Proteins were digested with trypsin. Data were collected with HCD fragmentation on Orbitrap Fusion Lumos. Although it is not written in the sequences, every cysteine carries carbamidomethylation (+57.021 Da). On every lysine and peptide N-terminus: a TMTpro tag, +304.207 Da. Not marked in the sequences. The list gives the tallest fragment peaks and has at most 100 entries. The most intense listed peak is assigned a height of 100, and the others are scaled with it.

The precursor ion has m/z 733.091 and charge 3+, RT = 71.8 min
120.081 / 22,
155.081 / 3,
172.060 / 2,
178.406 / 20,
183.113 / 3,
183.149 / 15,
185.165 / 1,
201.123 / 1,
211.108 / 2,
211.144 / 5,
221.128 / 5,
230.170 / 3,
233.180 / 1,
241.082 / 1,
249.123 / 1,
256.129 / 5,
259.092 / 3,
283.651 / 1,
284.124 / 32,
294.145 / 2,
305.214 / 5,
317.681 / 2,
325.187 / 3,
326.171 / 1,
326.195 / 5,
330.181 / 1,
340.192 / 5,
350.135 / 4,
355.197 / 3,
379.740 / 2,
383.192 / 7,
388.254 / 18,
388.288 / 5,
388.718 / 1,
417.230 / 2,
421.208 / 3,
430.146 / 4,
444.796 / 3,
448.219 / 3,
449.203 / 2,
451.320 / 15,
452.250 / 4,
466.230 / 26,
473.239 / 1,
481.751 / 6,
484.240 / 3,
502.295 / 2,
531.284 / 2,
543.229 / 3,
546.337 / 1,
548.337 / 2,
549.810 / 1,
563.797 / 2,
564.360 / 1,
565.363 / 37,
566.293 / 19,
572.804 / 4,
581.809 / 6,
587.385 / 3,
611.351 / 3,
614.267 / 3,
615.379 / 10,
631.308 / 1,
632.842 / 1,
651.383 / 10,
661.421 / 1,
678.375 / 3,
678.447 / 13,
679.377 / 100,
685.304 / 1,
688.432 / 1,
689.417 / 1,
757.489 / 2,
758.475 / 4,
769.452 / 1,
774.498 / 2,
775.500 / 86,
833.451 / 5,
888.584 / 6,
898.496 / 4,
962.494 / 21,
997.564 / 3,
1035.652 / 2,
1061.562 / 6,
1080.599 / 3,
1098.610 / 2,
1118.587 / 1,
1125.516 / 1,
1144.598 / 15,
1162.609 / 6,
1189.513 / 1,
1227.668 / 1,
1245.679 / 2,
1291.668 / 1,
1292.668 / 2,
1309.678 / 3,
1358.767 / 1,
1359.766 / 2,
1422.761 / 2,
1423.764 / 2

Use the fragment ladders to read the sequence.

Precursor neutral mass is 2196.251 Da (m/z 733.091, charge state 3+).

y ladder (C-terminus first), start = water + proton (19.018):
y1 451.320: +432.302 = K(+304.21)
y2 565.363: +114.043 = N
y3 678.447: +113.084 = L/I
y4 775.500: +97.053 = P
y5 888.584: +113.084 = L/I
y6 1035.652: +147.068 = F
How far from the last y ion to MH+? 1161.61 = residues not identified by this step

The b series is read from the N-terminus and starts from a proton (1.007):
b1 452.250: +451.243 = M(+15.99) with the terminal +304.21
b2 566.293: +114.043 = N
b3 679.377: +113.084 = L/I
b5 833.451: +154.074 = possibly G + P (order not shown)
b6 962.494: +129.043 = E
b7 1061.562: +99.068 = V
b8 1162.609: +101.047 = T
b9 1309.678: +147.069 = F
b10 1422.761: +113.083 = L/I

That gives M[Oxidation]NL[154.074]EVTFLPLNK; these steps do not settle the rest. L stands for leucine or isoleucine, which have the same mass.

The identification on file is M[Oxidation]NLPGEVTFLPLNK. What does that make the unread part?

154.074: PG, 154.074 by calculation
The peptide's calculated mass is 2196.247 Da.

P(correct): 0.99
Peak identities: 679.377 (b3); 775.500 (y4); 565.363 (y2); 284.124 (int. PGE); 120.081 (Imm-F); 962.494 (b6); 566.293 (b2); 388.254 (y4++); 183.149 (int. LP-CO); 451.320 (y1); 1144.598 (b8-H2O); 678.447 (y3); 615.379 (b3-CH4SO); 651.383 (a3); 383.192 (int. PGEV); 1061.562 (b7); 1162.609 (b8); 888.584 (y5); 305.214 (intact tag); 833.451 (b5); 211.144 (int. LP); 221.128 (int. TF-CO); 898.496 (b6-CH4SO); 452.250 (b1); 758.475 (y4-NH3); 1309.678 (b9); 484.240 (int. PGEVT); 155.081 (int. PG); 444.796 (y5++); 183.113 (int. VT-H2O); 997.564 (b7-CH4SO); 325.187 (int. NLP); 502.295 (b2-CH4SO); 757.489 (y4-H2O); 1423.764 (b10 M+1); 1035.652 (y6); 1245.679 (b9-CH4SO); 1359.766 (b10-CH4SO M+1); 548.337 (y2-NH3); 379.740 (y4-NH3++); 1098.610 (b8-CH4SO); 1422.761 (b10); 1292.668 (b9-H2O M+1); 1358.767 (b10-CH4SO); 201.123 (int. VT); 249.123 (int. TF); 1291.668 (b9-H2O); 661.421 (y3-NH3); 769.452 (b5-CH4SO); 631.308 (int. PGEVTF)